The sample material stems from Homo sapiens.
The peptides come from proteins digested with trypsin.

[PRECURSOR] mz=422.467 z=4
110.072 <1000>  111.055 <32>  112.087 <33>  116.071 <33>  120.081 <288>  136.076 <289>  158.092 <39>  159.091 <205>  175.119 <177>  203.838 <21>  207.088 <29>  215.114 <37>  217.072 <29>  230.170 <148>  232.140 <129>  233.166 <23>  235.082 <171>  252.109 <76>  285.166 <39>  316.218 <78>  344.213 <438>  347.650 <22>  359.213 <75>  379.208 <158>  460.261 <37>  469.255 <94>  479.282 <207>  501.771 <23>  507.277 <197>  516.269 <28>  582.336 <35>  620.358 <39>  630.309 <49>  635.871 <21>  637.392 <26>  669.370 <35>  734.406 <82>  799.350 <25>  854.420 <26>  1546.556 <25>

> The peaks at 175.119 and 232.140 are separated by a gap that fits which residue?
Observed difference: 57.021. Matching residue: glycine (G). Residue mass: 57.021.

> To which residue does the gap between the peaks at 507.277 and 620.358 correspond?
The match is leucine or isoleucine (L/I): gap 113.081, residue mass 113.084.

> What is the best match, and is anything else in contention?
[+229.1629]-NYLNHWNHFGR (0.99)

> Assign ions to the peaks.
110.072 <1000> [imm(H)]  111.055 <32> [?]  112.087 <33> [imm(R-NH3)]  116.071 <33> [?]  120.081 <288> [imm(F)]  136.076 <289> [imm(Y)]  158.092 <39> [y1-NH3]  159.091 <205> [imm(W)]  175.119 <177> [y1]  203.838 <21> [?]  207.088 <29> [?]  215.114 <37> [y2-NH3]  217.072 <29> [?]  230.170 <148> [whole tag]  232.140 <129> [y2]  233.166 <23> [?]  235.082 <171> [?]  252.109 <76> [internal-NH]  285.166 <39> [?]  316.218 <78> [a1]  344.213 <438> [b1]  347.650 <22> [?]  359.213 <75> [?]  379.208 <158> [y3]  460.261 <37> [?]  469.255 <94> [?]  479.282 <207> [a2]  501.771 <23> [?]  507.277 <197> [b2]  516.269 <28> [y4]  582.336 <35> [?]  620.358 <39> [b3]  630.309 <49> [y5]  635.871 <21> [?]  637.392 <26> [?]  669.370 <35> [?]  734.406 <82> [b4]  799.350 <25> [?]  854.420 <26> [?]  1546.556 <25> [?]

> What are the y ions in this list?
y1, y2, y3, y4 and y5.